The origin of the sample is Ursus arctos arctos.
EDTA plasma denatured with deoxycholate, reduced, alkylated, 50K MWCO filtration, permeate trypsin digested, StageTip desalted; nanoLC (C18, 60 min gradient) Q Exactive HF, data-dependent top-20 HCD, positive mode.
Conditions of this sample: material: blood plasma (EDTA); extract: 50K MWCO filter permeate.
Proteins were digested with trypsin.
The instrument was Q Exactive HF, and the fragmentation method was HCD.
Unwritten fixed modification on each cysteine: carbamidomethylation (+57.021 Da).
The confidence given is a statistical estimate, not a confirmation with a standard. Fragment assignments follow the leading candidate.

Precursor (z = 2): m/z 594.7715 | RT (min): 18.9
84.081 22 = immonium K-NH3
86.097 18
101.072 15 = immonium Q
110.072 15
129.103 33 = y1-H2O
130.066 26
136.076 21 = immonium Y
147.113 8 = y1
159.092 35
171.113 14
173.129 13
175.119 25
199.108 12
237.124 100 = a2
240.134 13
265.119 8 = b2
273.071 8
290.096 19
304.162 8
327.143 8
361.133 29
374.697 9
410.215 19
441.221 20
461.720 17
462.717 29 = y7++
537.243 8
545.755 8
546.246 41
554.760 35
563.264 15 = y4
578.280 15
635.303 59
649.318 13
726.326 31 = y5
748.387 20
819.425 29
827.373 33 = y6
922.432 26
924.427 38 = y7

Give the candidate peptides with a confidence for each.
{"TYPTYCQQK": 0.99}

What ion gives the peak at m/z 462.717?
m/z 462.717 = y7++; the last 7 residues (PTYCQQK), charge 2+.

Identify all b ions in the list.
b2.

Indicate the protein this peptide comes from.
Acrosin (CFI, A0A452SIH6, Ursus americanus), residues 82 to 90; the same sequence is also encoded elsewhere (other genes: 1).

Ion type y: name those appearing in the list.
y1, y4, y5, y6 and y7.